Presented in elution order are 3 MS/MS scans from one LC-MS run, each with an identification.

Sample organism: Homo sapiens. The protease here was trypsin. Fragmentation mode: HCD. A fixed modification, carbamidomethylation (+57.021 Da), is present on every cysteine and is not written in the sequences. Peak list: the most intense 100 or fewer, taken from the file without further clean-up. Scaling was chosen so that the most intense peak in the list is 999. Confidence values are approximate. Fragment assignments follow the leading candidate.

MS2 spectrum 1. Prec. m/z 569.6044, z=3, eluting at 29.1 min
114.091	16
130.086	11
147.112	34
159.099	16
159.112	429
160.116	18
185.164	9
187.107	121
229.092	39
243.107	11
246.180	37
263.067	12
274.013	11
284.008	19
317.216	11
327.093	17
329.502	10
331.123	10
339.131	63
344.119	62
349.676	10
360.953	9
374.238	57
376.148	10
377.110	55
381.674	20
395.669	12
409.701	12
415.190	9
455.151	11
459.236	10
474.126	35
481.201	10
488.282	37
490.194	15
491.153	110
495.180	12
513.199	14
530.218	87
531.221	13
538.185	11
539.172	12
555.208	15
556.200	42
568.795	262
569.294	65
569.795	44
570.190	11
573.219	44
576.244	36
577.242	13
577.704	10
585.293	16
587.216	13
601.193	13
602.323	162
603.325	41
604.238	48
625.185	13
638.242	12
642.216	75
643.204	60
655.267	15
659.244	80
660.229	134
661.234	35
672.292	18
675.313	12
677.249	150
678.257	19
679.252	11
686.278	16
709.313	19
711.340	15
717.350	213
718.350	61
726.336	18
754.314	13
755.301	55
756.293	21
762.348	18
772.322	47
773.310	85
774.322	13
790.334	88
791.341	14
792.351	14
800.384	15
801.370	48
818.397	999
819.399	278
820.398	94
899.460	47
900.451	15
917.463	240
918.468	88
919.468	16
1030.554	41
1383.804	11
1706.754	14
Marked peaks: 130.09 -> y(1)-NH3, 147.11 -> y(1), 159.11 -> y(3)++, 187.11 -> b(2), 229.09 -> internal NN, 243.11 -> internal NGA, 246.18 -> y(2), 263.07 -> internal DM[Oxidation], 317.22 -> y(3), 331.12 -> internal TDN, 344.12 -> internal NND, 374.24 -> y(4), 377.11 -> internal NDM[Oxidation], 409.70 -> y(8)++, 415.19 -> b(4), 459.24 -> y(9)++, 488.28 -> y(5), 490.19 -> internal NDM[Oxidation]I, 491.15 -> internal NNDM[Oxidation], 530.22 -> b(5), 531.22 -> b(5) iso1, 585.29 -> y(6)-NH3, 602.32 -> y(6), 603.33 -> y(6) iso1, 659.24 -> b(6)-H2O, 660.23 -> b(6)-NH3, 661.23 -> b(6)-NH3 iso1, 677.25 -> b(6), 678.26 -> b(6) iso1, 717.35 -> y(7), 718.35 -> y(7) iso1, 726.34 -> b(7)-CH4SO, 772.32 -> b(7)-H2O, 773.31 -> b(7)-NH3, 790.33 -> b(7), 791.34 -> b(7) iso1, 792.35 -> b(7) iso2, 800.38 -> y(8)-H2O, 801.37 -> y(8)-NH3, 818.40 -> y(8), 819.40 -> y(8) iso1, 820.40 -> y(8) iso2, 899.46 -> y(9)-H2O, 917.46 -> y(9), 918.47 -> y(9) iso1, 919.47 -> y(9) iso2, 1030.55 -> y(10)
Likeliest peptide: SVNNDM[Oxidation]IVTDNNGAVK
Match probability: 99%

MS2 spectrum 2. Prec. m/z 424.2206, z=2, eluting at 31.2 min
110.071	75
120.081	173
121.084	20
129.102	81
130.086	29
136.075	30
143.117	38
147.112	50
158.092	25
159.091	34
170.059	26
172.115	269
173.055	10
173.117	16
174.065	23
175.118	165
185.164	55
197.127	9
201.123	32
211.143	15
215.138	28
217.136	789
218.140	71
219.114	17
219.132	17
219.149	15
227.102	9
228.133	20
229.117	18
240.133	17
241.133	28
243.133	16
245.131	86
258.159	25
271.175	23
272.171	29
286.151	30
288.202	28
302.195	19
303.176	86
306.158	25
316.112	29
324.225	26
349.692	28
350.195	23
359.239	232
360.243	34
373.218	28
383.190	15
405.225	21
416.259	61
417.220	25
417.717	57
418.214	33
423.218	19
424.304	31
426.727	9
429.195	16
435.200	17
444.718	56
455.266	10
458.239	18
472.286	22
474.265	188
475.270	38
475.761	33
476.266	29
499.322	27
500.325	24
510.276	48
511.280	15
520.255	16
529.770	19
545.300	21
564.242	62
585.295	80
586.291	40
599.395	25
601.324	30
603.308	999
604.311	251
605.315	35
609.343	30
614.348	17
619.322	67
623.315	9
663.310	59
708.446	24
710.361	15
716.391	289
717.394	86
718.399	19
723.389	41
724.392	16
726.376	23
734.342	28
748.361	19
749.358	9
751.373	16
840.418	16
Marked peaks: 158.09 -> y(1)-NH3, 175.12 -> y(1), 215.14 -> internal IE-CO, 217.14 -> a(2), 218.14 -> a(2) iso1, 243.13 -> internal IE, 245.13 -> b(2), 271.18 -> y(2)-NH3, 288.20 -> y(2), 316.11 -> internal EDA, 349.69 -> y(6)-H2O++, 350.20 -> y(6)-H2O++ iso1, 359.24 -> y(3), 360.24 -> y(3) iso1, 429.20 -> internal IEDA, 474.27 -> y(4), 475.27 -> y(4) iso1, 585.30 -> y(5)-H2O, 603.31 -> y(5), 604.31 -> y(5) iso1, 605.32 -> y(5) iso2, 716.39 -> y(6), 717.39 -> y(6) iso1, 718.40 -> y(6) iso2
Likeliest peptide: MIEDAIR
Match probability: 99%

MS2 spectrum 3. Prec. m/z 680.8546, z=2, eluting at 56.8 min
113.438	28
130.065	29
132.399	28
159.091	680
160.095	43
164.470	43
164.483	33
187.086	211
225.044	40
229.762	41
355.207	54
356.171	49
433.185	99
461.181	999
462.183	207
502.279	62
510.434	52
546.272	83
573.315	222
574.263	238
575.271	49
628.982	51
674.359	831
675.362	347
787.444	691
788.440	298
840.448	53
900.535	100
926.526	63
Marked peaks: 159.09 -> imm. W, 160.10 -> imm. W iso1, 355.21 -> y(3), 356.17 -> internal AFH, 433.19 -> a(3), 461.18 -> b(3), 462.18 -> b(3) iso1, 502.28 -> y(4), 546.27 -> a(4), 573.32 -> y(5), 574.26 -> b(4), 575.27 -> b(4) iso1, 674.36 -> y(6), 675.36 -> y(6) iso1, 787.44 -> y(7), 900.54 -> y(8)
Likeliest peptide: [Gln->pyro-Glu]-QYWLITAFHAK
Match probability: 99%